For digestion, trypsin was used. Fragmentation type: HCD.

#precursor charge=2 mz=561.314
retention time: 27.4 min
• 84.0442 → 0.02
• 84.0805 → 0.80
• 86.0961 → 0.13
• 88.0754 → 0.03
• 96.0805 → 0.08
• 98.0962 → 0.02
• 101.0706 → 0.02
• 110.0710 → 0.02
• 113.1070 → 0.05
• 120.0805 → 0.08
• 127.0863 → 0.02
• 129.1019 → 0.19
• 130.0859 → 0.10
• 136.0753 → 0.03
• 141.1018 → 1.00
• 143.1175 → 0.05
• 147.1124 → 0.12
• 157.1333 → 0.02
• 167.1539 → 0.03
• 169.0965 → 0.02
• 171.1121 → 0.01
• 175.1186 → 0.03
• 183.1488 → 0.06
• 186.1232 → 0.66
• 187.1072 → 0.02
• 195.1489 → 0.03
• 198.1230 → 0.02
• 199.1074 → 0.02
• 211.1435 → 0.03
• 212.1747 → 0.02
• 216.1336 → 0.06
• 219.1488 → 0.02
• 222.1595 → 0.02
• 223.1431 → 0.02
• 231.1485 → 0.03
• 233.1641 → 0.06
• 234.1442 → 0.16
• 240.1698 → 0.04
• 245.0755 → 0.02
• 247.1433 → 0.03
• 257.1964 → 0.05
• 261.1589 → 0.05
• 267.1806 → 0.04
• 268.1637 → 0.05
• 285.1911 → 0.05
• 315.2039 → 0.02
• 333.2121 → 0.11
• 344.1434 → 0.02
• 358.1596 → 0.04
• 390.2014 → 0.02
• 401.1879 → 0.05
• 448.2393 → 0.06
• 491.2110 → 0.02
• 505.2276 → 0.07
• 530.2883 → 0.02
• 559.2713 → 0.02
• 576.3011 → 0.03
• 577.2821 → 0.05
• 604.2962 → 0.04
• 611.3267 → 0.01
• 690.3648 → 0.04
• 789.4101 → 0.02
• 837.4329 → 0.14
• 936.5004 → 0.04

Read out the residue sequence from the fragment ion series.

The precursor at m/z 561.314 with charge 2+ has a neutral mass of 1120.613 Da.

Take water plus a proton (19.018) as the start and read the y series from the C-terminus:
y1 147.1124: +128.0946 = K
y2 234.1442: +87.0318 = S
y3 333.2121: +99.0679 = V
y4 448.2393: +115.0272 = D
y5 577.2821: +129.0428 = E
y6 690.3648: +113.0827 = L/I
y7 837.4329: +147.0681 = F
y8 936.5004: +99.0675 = V
MH+ - last y ion: 185.12 = K with the terminal +57.02

b series, N-terminal end first, starting from the mass of a proton (1.007):
b1 186.1232: +185.1159 = K with the terminal +57.02
b2 285.1911: +99.0679 = V
b(n) 789.4101: +504.2190 = a stretch of undetermined residues
Subtracting water and the last b ion from MH+: 314.20 = a stretch of undetermined residues

The spectrum matches [Carbamidomethyl]-KVFIEDVSK, whose calculated mass is 1120.613 Da. The masses do not tell L from I, so that choice is not read from the ladders.

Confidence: probable, 85%
Fragment ions:
imm. E-H2O: 84.0442
imm. K-NH3: 84.0805
imm. L/I: 86.0961
imm. F: 120.0805
y_1-H2O: 129.1019
y_1-NH3: 130.0859
y_1: 147.1124
b_1: 186.1232
y_2-H2O: 216.1336
y_2: 234.1442
a_2: 257.1964
b_2-H2O: 267.1806
b_2-NH3: 268.1637
b_2: 285.1911
y_3-H2O: 315.2039
y_3: 333.2121
int EDV: 344.1434
int IED: 358.1596
int FIE: 390.2014
y_4: 448.2393
int FIED: 505.2276
y_5-H2O: 559.2713
y_5: 577.2821
y_6: 690.3648
b_6: 789.4101
y_7: 837.4329
y_8: 936.5004